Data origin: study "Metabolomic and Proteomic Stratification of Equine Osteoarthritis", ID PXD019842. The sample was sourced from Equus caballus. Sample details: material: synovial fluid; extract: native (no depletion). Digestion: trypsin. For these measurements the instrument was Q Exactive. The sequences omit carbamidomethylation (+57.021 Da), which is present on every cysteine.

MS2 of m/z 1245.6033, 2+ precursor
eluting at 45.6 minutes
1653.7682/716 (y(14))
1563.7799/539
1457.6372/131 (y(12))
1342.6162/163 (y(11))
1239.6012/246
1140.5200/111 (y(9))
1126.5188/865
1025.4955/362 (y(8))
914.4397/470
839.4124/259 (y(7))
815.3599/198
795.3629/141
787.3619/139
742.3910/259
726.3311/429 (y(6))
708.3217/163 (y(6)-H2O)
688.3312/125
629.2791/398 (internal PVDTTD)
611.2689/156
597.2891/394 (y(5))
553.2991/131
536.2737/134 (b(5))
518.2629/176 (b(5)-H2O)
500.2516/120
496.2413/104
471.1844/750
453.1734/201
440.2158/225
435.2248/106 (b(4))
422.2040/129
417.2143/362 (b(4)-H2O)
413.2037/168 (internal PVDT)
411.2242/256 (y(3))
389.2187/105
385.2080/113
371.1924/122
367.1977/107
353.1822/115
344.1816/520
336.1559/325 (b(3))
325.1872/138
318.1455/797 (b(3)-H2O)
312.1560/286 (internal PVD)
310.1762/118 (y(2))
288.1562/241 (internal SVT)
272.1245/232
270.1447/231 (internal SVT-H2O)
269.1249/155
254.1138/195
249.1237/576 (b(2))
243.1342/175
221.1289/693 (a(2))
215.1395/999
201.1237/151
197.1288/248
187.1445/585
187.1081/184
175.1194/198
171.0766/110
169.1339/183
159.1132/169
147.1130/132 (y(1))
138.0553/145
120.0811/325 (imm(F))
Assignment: TFSVTSTLPVDTTDWIEGETYK (very strong)
Elemental formula: C112H168N24O40; Precursor mass error: +2.8 ppm; Bond coverage: 15 of 21; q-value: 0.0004; Observed mass: 2489.192 Da; Order not fixed by the main ion series: T1-F2, S6-L8, P9-V10, G18-E19